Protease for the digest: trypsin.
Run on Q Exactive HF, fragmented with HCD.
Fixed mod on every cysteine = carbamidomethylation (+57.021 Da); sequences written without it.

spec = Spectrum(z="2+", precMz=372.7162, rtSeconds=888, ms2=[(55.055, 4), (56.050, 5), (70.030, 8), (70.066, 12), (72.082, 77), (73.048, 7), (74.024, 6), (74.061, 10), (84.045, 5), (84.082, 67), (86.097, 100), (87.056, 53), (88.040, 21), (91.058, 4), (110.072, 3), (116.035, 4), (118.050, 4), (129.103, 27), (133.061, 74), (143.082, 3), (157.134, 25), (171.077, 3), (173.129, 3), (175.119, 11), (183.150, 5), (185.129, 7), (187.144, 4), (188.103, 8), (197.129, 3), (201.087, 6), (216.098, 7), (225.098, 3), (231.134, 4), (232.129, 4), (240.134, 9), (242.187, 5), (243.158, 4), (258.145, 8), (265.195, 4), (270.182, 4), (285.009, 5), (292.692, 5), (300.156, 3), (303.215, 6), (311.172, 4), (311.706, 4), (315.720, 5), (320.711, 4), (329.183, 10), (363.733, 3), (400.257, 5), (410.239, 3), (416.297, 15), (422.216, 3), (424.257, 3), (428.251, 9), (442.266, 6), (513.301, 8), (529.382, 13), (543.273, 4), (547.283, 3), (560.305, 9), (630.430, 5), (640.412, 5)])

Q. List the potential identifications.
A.
1) ALKEAVN [probable, 90%]

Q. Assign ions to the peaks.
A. 72.082 is imm V | 84.045 is imm E-H2O | 84.082 is imm K-NH3 | 86.097 is imm L/I | 87.056 is imm N | 116.035 is y1-NH3 | 133.061 is y1 | 157.134 is a2 | 185.129 is b2 | 201.087 is internal EA | 232.129 is y2 | 240.134 is internal KE-H2O | 242.187 is internal LK | 258.145 is internal KE | 300.156 is internal EAV | 311.172 is internal KEA-H2O | 329.183 is internal KEA | 424.257 is b4-H2O | 428.251 is internal KEAV | 442.266 is b4 | 513.301 is b5 | 543.273 is y5-NH3 | 560.305 is y5

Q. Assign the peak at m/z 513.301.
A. The ion observed at m/z 513.301 is b5. It represents the first 5 residues (ALKEA), charge 1+.

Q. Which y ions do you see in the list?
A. y1, y2 and y5.

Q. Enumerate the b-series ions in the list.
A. b2, b4 and b5.